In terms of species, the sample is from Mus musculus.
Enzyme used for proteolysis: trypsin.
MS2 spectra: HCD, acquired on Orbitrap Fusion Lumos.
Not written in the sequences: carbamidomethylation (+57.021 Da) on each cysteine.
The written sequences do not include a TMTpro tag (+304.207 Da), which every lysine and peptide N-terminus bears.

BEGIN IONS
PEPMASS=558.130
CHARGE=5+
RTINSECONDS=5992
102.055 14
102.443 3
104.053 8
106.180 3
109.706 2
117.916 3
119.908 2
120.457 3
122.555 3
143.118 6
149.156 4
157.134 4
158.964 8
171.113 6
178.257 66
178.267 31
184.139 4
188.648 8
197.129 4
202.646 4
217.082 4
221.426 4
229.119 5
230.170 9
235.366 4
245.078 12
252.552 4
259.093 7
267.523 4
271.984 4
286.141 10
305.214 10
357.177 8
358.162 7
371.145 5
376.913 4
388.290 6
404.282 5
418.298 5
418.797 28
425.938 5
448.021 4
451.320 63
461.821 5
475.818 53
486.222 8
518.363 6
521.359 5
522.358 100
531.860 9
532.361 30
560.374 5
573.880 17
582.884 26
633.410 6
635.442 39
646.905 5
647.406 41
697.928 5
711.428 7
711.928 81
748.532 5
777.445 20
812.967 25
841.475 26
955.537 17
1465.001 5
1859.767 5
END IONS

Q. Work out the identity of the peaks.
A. 102.055 is imm E | 104.053 is imm M | 143.118 is internal GL-CO | 171.113 is internal GL | 217.082 is internal DE-CO | 229.119 is internal LD | 245.078 is internal DE | 259.093 is internal EE | 286.141 is internal GLD | 305.214 is intact tag | 357.177 is internal AGLD | 358.162 is internal LDE | 404.282 is b1 | 418.797 is b2^2+ | 451.320 is y1 | 475.818 is b3^2+ | 522.358 is y2 | 532.361 is b4^2+ | 573.880 is b5-H2O^2+ | 582.884 is b5^2+ | 635.442 is y3 | 647.406 is b6^2+ | 711.928 is b7^2+ | 748.532 is y4 | 777.445 is b8^2+ | 812.967 is b9^2+ | 841.475 is b10^2+ | 955.537 is b12^2+

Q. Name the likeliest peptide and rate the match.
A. VKNLTEEMAGLDEIIAK (prob. 99%)

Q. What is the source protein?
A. Myosin-6 (Myh6, Q02566), residues 977 to 993.